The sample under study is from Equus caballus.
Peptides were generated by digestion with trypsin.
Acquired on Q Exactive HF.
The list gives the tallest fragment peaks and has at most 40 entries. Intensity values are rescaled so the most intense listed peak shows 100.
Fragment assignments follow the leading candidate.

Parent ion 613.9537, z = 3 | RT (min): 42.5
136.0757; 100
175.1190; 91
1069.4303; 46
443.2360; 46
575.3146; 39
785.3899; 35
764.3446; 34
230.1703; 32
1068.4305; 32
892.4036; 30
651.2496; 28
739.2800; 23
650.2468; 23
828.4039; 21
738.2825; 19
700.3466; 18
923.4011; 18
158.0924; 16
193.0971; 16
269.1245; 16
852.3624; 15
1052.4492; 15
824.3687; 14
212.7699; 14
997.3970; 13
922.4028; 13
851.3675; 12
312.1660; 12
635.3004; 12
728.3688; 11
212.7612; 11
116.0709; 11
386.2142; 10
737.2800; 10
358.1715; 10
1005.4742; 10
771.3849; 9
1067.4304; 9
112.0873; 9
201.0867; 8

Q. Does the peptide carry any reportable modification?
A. Yes, the peptide is modified: a TMT 6/10/11-plex tag on the N-terminus and oxidation on M1.

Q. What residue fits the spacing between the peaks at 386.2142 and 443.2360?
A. The spacing comes out at 57.0218. That corresponds to glycine (G), residue mass 57.0215.

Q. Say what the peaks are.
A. [(175.1190, "y(1) +R"), (386.2142, "y(4) +GPG"), (443.2360, "y(5) +G"), (728.3688, "y(8) +DGL"), (785.3899, "y(9) +G"), (1005.4742, "y(11) +GY"), (635.3004, "b(5)"), (764.3446, "b(6) +E"), (892.4036, "b(8) +AG"), (158.0924, "y(1)-NH3"), (312.1660, "y(3)-NH3"), (700.3466, "b(6)-CH4SO"), (771.3849, "b(7)-CH4SO"), (828.4039, "b(8)-CH4SO"), (201.0867, "internal EA"), (269.1245, "internal GGPG"), (112.0873, "imm. R-NH3"), (136.0757, "imm. Y"), (230.1703, "tag ion")]

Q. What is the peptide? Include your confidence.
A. (+229.16)-M(+15.99)GSGGEAGYGDGLGGPGR
Match probability: 0.99
Alternative assignments: none found

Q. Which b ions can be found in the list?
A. b5, b6 and b8.